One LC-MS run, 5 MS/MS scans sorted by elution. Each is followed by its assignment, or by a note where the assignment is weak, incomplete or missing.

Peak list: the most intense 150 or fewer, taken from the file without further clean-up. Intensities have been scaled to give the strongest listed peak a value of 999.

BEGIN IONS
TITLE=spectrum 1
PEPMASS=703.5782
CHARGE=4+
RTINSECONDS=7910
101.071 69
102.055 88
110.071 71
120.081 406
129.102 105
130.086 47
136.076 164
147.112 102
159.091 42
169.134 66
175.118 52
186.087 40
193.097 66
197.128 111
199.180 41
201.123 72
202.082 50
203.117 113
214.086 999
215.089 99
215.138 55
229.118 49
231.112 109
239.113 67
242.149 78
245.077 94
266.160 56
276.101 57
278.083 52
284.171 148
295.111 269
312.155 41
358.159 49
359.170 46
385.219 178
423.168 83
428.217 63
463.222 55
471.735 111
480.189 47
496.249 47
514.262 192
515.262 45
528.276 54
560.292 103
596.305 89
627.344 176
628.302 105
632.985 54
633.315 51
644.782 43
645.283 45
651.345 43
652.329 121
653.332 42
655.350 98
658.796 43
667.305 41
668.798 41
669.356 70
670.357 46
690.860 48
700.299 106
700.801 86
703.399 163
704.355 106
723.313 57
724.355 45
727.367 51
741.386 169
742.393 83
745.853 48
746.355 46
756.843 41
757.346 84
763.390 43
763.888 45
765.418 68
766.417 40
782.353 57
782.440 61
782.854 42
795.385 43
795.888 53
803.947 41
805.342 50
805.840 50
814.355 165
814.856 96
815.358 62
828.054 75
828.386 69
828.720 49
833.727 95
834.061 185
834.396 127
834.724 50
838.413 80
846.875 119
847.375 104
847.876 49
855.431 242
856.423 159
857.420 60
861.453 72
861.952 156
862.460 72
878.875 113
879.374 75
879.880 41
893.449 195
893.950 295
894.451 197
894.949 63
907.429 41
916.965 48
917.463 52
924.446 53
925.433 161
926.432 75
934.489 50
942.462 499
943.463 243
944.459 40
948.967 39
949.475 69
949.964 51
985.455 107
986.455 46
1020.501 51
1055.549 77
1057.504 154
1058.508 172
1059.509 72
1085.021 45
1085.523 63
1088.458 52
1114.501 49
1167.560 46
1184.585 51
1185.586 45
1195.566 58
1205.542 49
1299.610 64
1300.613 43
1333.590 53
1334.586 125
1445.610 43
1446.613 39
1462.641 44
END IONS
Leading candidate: no peptide assigned

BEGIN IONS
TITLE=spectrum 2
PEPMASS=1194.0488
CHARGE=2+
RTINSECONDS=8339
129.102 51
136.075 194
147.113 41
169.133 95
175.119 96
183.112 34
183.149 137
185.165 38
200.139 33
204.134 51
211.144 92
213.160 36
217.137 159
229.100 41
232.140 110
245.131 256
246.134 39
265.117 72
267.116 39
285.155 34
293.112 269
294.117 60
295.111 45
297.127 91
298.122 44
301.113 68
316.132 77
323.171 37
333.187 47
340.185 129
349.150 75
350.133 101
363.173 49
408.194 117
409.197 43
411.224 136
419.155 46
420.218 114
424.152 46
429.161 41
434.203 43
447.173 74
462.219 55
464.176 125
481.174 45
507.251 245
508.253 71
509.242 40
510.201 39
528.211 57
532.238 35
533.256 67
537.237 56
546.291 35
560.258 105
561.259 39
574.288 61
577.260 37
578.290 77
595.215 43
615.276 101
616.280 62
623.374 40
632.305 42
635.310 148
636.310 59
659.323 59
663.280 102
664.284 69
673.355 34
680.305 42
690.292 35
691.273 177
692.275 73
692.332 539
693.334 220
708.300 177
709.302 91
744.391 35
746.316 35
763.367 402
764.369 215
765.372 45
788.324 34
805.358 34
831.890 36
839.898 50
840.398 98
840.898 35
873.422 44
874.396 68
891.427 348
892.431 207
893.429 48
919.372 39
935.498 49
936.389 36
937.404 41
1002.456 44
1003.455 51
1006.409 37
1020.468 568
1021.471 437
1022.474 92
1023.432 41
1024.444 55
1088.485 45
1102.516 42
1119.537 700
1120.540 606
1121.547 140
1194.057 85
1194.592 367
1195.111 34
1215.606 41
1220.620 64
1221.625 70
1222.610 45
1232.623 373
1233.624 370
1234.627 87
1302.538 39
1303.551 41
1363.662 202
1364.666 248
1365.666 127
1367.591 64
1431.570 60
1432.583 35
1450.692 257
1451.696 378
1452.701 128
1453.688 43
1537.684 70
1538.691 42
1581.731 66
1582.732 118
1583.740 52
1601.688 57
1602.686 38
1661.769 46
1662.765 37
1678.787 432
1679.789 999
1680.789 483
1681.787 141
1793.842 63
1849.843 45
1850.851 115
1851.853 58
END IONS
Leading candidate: LMYEGNPMSMIVEQAGGASSTGR as its M+1 isotope
Match confidence: 99%
Identified fragments: 136.075 is imm Y; 175.119 is y1; 185.165 is int. IV-28; 213.160 is int. IV; 217.137 is a2; 229.100 is int. PM; 232.140 is y2; 245.131 is b2; 246.134 is b2 M+1; 265.117 is int. YE-28; 267.116 is int. MY-28; 293.112 is int. YE; 294.117 is int. YE M+1; 295.111 is int. MY; 298.122 is int. PMS-18; 301.113 is int. EGN; 316.132 is int. PMS; 333.187 is y3; 350.133 is int. YEG; 408.194 is b3; 409.197 is b3 M+1; 420.218 is y4; 424.152 is int. MYE; 447.173 is int. PMSM; 464.176 is int. YEGN; 481.174 is int. MYEG; 507.251 is y5; 508.253 is y5 M+1; 509.242 is a4; 537.237 is b4; 560.258 is int. PMSMI; 561.259 is int. PMSMI M+1; 578.290 is y6; 635.310 is y7; 636.310 is y7 M+1; 659.323 is int. PMSMIV; 680.305 is a6; 690.292 is b6-18; 691.273 is b6-17; 692.275 is b6-17 M+1; 692.332 is y8; 693.334 is y8 M+1; 708.300 is b6; 709.302 is b6 M+1; 763.367 is y9; 764.369 is y9 M+1; 765.372 is y9 M+2; 788.324 is b7-17; 805.358 is b7; 839.898 is y17^2; 840.398 is y17^2 M+1; 840.898 is y17^2 M+2; 873.422 is y10-18; 874.396 is y10-17; 891.427 is y10; 892.431 is y10 M+1; 893.429 is y10 M+2; 919.372 is b8-17; 936.389 is b8; 1002.456 is y11-18; 1003.455 is y11-18 M+1; 1020.468 is y11; 1021.471 is y11 M+1; 1022.474 is y11 M+2; 1023.432 is b9; 1024.444 is b9 M+1; 1102.516 is y12-17; 1119.537 is y12; 1120.540 is y12 M+1; 1121.547 is y12 M+2; 1215.606 is y13-17; 1232.623 is y13; 1233.624 is y13 M+1; 1234.627 is y13 M+2; 1363.662 is y14; 1364.666 is y14 M+1; 1365.666 is y14 M+2; 1450.692 is y15; 1451.696 is y15 M+1; 1452.701 is y15 M+2; 1581.731 is y16; 1582.732 is y16 M+1; 1583.740 is y16 M+2; 1661.769 is y17-17; 1662.765 is y17-17 M+1; 1678.787 is y17; 1679.789 is y17 M+1; 1680.789 is y17 M+2; 1681.787 is y17 M+3; 1849.843 is y19; 1850.851 is y19 M+1; 1851.853 is y19 M+2

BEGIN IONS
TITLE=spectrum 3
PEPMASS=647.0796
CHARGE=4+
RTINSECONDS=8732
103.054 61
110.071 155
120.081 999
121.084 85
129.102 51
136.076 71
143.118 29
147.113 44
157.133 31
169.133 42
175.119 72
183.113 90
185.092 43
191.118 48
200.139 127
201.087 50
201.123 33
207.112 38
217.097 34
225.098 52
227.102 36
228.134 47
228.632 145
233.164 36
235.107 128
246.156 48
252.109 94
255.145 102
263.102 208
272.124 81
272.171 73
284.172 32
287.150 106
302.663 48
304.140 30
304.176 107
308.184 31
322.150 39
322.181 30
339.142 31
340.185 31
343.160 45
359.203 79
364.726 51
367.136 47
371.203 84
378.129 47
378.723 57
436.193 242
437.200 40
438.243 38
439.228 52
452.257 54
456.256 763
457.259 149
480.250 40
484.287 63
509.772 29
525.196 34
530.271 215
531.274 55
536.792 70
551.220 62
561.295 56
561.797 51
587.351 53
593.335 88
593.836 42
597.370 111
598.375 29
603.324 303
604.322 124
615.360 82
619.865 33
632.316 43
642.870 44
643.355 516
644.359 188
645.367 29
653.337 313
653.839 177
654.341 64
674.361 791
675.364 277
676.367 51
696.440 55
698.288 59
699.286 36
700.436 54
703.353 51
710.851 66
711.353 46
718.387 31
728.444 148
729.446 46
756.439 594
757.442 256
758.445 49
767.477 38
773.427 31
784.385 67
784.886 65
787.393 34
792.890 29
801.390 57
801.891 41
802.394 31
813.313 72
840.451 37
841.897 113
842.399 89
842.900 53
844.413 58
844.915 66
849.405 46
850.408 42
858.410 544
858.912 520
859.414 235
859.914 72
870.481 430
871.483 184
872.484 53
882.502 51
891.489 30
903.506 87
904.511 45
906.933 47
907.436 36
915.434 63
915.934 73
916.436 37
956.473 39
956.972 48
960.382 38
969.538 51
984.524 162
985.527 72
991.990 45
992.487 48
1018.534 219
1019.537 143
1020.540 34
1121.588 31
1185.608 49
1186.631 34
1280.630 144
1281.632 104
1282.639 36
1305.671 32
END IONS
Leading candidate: FRPELLFDFDP[Oxidation]AHNPVAFPSPR
Match confidence: 65%
Lower-ranked matches: FRPELLFDFDPAH[Oxidation]NPVAFPSPR [5%]; something else [30%]
Same sequence; the site is what is uncertain.
Identified fragments, assuming the first: 110.071 is imm H; 120.081 is imm F; 121.084 is imm F M+1; 175.119 is y1; 185.092 is int. P[Oxidation]A; 227.102 is int. PE; 228.632 is y4^2; 235.107 is int. FD-28; 252.109 is int. HN; 255.145 is y2-17; 263.102 is int. FD; 272.171 is y2; 287.150 is b2-17; 304.176 is b2; 322.150 is int. P[Oxidation]AH; 322.181 is b5^2; 340.185 is int. PEL; 359.203 is y3; 378.129 is int. DFD; 378.723 is b6^2; 436.193 is int. P[Oxidation]AHN; 437.200 is int. P[Oxidation]AHN M+1; 438.243 is y4-18; 439.228 is y4-17; 452.257 is b7^2; 456.256 is y4; 457.259 is y4 M+1; 509.772 is b8^2; 525.196 is int. FDFD; 530.271 is b4; 531.274 is b4 M+1; 561.295 is y10^2; 561.797 is y10^2 M+1; 603.324 is y5; 604.322 is y5 M+1; 615.360 is a5; 632.316 is int. P[Oxidation]AHNPV; 643.355 is b5; 644.359 is b5 M+1; 645.367 is b5 M+2; 653.337 is y12^2; 653.839 is y12^2 M+1; 654.341 is y12^2 M+2; 674.361 is y6; 675.364 is y6 M+1; 676.367 is y6 M+2; 710.851 is y13^2; 711.353 is y13^2 M+1; 728.444 is a6; 729.446 is a6 M+1; 756.439 is b6; 757.442 is b6 M+1; 758.445 is b6 M+2; 773.427 is y7; 784.385 is y14^2; 784.886 is y14^2 M+1; 801.390 is b13^2; 801.891 is b13^2 M+1; 802.394 is b13^2 M+2; 841.897 is y15^2; 842.399 is y15^2 M+1; 842.900 is y15^2 M+2; 849.405 is b14-18^2; 858.410 is b14^2; 858.912 is b14^2 M+1; 859.414 is b14^2 M+2; 859.914 is b14^2 M+3; 870.481 is y8; 871.483 is y8 M+1; 872.484 is y8 M+2; 903.506 is b7; 904.511 is b7 M+1; 906.933 is b15^2; 907.436 is b15^2 M+1; 915.434 is y16^2; 915.934 is y16^2 M+1; 916.436 is y16^2 M+2; 956.473 is b16^2; 956.972 is b16^2 M+1; 984.524 is y9; 985.527 is y9 M+1; 991.990 is b17^2; 992.487 is b17^2 M+1; 1018.534 is b8; 1019.537 is b8 M+1; 1020.540 is b8 M+2; 1121.588 is y10; 1280.630 is b10; 1281.632 is b10 M+1; 1282.639 is b10 M+2; 1305.671 is y12

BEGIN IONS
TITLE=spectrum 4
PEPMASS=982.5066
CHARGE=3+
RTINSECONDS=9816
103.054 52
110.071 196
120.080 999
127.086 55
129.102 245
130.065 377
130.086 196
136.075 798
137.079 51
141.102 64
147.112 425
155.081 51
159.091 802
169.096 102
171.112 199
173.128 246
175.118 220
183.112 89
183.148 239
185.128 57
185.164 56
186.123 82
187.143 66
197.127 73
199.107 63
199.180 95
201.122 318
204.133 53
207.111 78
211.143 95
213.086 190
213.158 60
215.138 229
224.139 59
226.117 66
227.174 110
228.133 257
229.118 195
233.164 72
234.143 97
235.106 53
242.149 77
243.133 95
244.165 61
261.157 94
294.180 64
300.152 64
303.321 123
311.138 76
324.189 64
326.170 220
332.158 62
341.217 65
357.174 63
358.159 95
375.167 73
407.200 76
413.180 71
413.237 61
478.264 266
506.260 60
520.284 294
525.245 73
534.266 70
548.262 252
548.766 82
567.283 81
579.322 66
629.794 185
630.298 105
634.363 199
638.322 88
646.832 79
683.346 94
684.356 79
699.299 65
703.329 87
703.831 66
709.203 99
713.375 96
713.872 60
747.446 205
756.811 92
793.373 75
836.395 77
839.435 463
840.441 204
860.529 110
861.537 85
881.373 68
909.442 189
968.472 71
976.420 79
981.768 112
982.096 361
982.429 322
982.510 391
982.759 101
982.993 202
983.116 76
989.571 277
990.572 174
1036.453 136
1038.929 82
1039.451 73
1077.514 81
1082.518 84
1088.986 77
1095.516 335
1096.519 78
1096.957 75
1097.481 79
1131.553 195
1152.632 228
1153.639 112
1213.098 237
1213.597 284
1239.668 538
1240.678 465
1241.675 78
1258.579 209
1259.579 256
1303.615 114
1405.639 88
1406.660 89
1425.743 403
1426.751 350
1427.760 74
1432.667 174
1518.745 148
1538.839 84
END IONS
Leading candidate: TPAHIYPEWYFLWSYEILRPFSK as its M+2 isotope
Match confidence: 99%
Identified fragments: 110.071 is imm H; 120.080 is imm F; 129.102 is y1-18; 130.086 is y1-17; 136.075 is imm Y; 137.079 is imm Y M+1; 141.102 is int. PA-28; 147.112 is y1; 159.091 is imm W; 169.096 is int. PA; 171.112 is a2; 199.107 is b2; 199.180 is int. IL-28; 207.111 is int. FS-28; 215.138 is int. EI-28; 227.174 is int. IL; 233.164 is int. FL-28; 234.143 is y2; 235.106 is int. FS; 242.149 is a3; 243.133 is int. EI; 261.157 is int. FL; 311.138 is int. YF; 332.158 is int. PFS; 407.200 is b4; 413.180 is int. PEW; 478.264 is y4; 520.284 is b5; 534.266 is int. FLWS; 548.262 is b9^2; 548.766 is b9^2 M+1; 629.794 is b10^2; 630.298 is b10^2 M+1; 634.363 is y5; 683.346 is b6; 684.356 is b6 M+1; 703.329 is b11^2; 703.831 is b11^2 M+1; 713.375 is y11^2; 713.872 is y11^2 M+1; 747.446 is y6; 836.395 is int. PEWYFL; 860.529 is y7; 861.537 is y7 M+1; 909.442 is b8; 989.571 is y8; 990.572 is y8 M+1; 1077.514 is b9-18; 1095.516 is b9; 1096.519 is b9 M+1; 1152.632 is y9; 1153.639 is y9 M+1; 1239.668 is y10; 1240.678 is y10 M+1; 1241.675 is y10 M+2; 1258.579 is b10; 1259.579 is b10 M+1; 1405.639 is b11; 1425.743 is y11; 1426.751 is y11 M+1; 1427.760 is y11 M+2; 1518.745 is b12; 1538.839 is y12

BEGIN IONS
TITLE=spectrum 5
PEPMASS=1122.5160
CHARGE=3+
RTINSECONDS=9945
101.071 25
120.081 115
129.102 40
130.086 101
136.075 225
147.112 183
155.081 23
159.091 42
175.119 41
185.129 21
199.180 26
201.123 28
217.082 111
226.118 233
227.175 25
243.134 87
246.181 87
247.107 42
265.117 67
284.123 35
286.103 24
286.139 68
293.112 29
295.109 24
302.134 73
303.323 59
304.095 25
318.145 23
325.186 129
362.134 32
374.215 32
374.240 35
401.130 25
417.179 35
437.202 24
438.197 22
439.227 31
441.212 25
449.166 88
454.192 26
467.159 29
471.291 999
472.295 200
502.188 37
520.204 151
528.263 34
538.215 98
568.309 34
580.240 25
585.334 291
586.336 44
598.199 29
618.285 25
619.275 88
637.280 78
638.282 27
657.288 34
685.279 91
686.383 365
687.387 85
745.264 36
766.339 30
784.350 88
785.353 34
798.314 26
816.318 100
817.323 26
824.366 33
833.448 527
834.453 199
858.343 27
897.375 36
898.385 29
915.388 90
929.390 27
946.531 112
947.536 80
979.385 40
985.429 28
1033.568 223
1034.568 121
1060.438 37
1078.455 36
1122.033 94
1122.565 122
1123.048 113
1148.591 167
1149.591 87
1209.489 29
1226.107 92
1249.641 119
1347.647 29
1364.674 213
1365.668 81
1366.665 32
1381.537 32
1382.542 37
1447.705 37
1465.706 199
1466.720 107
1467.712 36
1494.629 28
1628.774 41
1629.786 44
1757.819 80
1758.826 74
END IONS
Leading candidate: VSDYTAFMYMGDLIEYTDTDSLFTNPQVK as its M+1 isotope
Match confidence: 99%
Identified fragments: 101.071 is imm Q; 120.081 is imm F; 129.102 is y1-18; 130.086 is y1-17; 136.075 is imm Y; 147.112 is y1; 199.180 is int. LI-28; 201.123 is int. SL; 217.082 is int. TD; 226.118 is int. PQ; 227.175 is int. LI; 243.134 is int. IE; 246.181 is y2; 247.107 is int. YT-18; 265.117 is int. YT; 284.123 is b3-18; 286.139 is int. GDL; 293.112 is int. EY; 295.109 is int. MY; 302.134 is b3; 304.095 is int. MGD; 325.186 is int. PQV; 374.240 is y3; 417.179 is int. MGDL; 439.227 is int. NPQV; 467.159 is int. YMGD; 471.291 is y4; 472.295 is y4 M+1; 568.309 is y5-17; 585.334 is y5; 586.336 is y5 M+1; 619.275 is b6-18; 637.280 is b6; 638.282 is b6 M+1; 686.383 is y6; 687.387 is y6 M+1; 766.339 is b7-18; 784.350 is b7; 785.353 is b7 M+1; 833.448 is y7; 834.453 is y7 M+1; 897.375 is b8-18; 898.385 is b8-18 M+1; 915.388 is b8; 946.531 is y8; 947.536 is y8 M+1; 1033.568 is y9; 1034.568 is y9 M+1; 1060.438 is b9-18; 1078.455 is b9; 1148.591 is y10; 1149.591 is y10 M+1; 1209.489 is b10; 1249.641 is y11; 1347.647 is y12-17; 1364.674 is y12; 1365.668 is y12 M+1; 1366.665 is y12 M+2; 1381.537 is b12; 1382.542 is b12 M+1; 1447.705 is y13-18; 1465.706 is y13; 1466.720 is y13 M+1; 1467.712 is y13 M+2; 1494.629 is b13; 1628.774 is y14; 1629.786 is y14 M+1; 1757.819 is y15; 1758.826 is y15 M+1

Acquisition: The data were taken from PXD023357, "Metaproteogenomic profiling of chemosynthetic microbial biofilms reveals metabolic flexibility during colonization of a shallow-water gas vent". Proteolysis: trypsin.